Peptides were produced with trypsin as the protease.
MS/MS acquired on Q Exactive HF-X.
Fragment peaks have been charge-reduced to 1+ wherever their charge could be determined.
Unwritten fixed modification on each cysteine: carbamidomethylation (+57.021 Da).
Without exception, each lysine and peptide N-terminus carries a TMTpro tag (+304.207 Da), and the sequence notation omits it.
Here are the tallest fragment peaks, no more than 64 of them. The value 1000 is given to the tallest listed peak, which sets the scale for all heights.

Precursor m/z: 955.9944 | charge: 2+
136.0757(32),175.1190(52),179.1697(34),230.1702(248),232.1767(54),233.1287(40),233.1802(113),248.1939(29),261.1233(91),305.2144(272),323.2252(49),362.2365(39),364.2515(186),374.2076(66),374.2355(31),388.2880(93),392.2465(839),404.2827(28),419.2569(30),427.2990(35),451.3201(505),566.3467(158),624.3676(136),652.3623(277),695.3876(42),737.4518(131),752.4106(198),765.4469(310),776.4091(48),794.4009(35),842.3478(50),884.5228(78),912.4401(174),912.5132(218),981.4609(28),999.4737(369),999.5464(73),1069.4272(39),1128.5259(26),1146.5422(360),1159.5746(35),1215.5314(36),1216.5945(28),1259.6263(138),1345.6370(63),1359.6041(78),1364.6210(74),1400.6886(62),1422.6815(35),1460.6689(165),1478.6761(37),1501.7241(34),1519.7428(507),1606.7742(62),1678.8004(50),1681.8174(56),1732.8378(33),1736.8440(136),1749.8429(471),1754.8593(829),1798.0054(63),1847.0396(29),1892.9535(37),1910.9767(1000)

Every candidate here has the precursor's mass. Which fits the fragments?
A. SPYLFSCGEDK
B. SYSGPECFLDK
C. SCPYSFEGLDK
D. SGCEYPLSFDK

Choose A, SPYLFSCGEDK.

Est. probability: 99%
Peak identities: 451.3201 -> y1+ | 566.3467 -> y2+ | 695.3876 -> y3+ | 752.4106 -> y4+ | 912.4401 -> y5+ | 999.4737 -> y6+ | 1146.5422 -> y7+ | 1259.6263 -> y8+ | 1422.6815 -> y9+ | 1519.7428 -> y10+ | 392.2465 -> b1+ | 652.3623 -> b3+ | 765.4469 -> b4+ | 912.5132 -> b5+ | 999.5464 -> b6+ | 1159.5746 -> b7+ | 1216.5945 -> b8+ | 1345.6370 -> b9+ | 1460.6689 -> b10+ | 981.4609 -> y6-H2O+ | 1128.5259 -> y7-H2O+ | 1501.7241 -> y10-H2O+ | 364.2515 -> a1+ | 624.3676 -> a3+ | 737.4518 -> a4+ | 884.5228 -> a5+ | 1910.9767 -> prec+ | 233.1287 -> internal-PY-CO | 261.1233 -> internal-PY | 374.2076 -> internal-PYL | 136.0757 -> immonium Y | 305.2144 -> tag ion